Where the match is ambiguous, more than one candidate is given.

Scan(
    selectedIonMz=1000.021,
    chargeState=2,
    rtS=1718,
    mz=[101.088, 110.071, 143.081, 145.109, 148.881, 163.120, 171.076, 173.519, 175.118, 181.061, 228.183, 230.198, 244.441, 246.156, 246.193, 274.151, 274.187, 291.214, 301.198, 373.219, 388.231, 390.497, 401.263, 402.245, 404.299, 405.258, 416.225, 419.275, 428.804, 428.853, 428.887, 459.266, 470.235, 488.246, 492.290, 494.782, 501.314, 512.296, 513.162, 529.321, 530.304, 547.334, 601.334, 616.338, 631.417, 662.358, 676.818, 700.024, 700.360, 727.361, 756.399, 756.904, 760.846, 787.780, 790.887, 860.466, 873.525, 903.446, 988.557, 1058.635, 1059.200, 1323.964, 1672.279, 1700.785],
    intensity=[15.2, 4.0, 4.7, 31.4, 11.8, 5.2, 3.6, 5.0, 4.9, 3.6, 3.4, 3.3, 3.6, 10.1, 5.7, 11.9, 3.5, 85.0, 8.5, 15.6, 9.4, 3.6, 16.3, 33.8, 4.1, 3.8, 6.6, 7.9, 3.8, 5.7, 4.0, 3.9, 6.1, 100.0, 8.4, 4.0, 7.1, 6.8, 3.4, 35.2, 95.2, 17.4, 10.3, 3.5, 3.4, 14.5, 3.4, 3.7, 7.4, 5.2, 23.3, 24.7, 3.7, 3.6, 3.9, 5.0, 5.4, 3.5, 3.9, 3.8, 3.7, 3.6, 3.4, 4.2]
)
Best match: [iTRAQ4plex]-EVDLK[iTRAQ4plex]DYE[Carbamidomethyl]DQQK[iTRAQ4plex]
Chance of being right: 0.75
Measured neutral mass: 1998.027 Da
Annotation: 291.214 = y1 +K[iTRAQ4plex]; 419.275 = y2 +Q; 547.334 = y3 +Q; 662.358 = y4 +D; 756.399 = y9^2; 274.151 = b1 +[iTRAQ4plex]-E; 373.219 = b2 +V; 488.246 = b3 +D; 601.334 = b4 +L; 873.525 = b5 +K[iTRAQ4plex]; 988.557 = b6 +D; 494.782 = b6^2; 790.887 = b10^2; 274.187 = y1-NH3; 401.263 = y2-H2O; 402.245 = y2-NH3; 529.321 = y3-H2O; 530.304 = y3-NH3; 470.235 = b3-H2O; 246.156 = a1; 388.231 = int K[iTRAQ4plex]D; 501.314 = int DLK[iTRAQ4plex]; 616.338 = int DLK[iTRAQ4plex]D; 145.109 = cleaved tag; 756.904 = y9^2 iso1

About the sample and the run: In terms of species, the sample is from Homo sapiens. Protease: trypsin. Acquired on LTQ Orbitrap with HCD.